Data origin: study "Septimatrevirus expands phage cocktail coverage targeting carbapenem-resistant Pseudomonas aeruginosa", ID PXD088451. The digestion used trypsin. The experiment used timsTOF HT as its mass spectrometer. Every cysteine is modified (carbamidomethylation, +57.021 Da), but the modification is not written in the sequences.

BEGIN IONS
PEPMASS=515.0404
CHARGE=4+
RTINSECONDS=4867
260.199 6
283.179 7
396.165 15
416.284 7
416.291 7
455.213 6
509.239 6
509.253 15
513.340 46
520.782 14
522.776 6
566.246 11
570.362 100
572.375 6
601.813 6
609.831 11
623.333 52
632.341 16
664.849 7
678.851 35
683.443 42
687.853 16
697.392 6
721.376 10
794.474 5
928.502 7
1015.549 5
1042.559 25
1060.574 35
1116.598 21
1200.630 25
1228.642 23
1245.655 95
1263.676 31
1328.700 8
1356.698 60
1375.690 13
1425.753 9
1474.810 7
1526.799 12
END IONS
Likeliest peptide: QHFLGLIHNWQIGPGVLK
Match confidence: probable, 90%
Close rivals: none
Modifications: none
Error: -2.2 ppm
Matched intensity: 55%
Backbone bonds with an ion: 6 of 17
Precursor neutral mass: 2056.132 Da
Order not fixed by the main ion series: Q1-N9, W10-Q11, G15-V16, L17-K18
Fragment ions: 260.20 = y2 | 416.28 = y4 | 513.34 = y5 | 570.36 = y6 | 683.44 = y7 | 1060.57 = b9 | 687.85 = b11(2+) | 794.47 = y8-NH3 | 396.17 = b3-NH3 | 509.25 = b4-NH3 | 928.50 = b8-H2O | 1042.56 = b9-H2O | 1228.64 = b10-H2O | 1356.70 = b11-H2O | 678.85 = b11-H2O(2+) | 1526.80 = b13-H2O | 566.25 = internal-HNWQ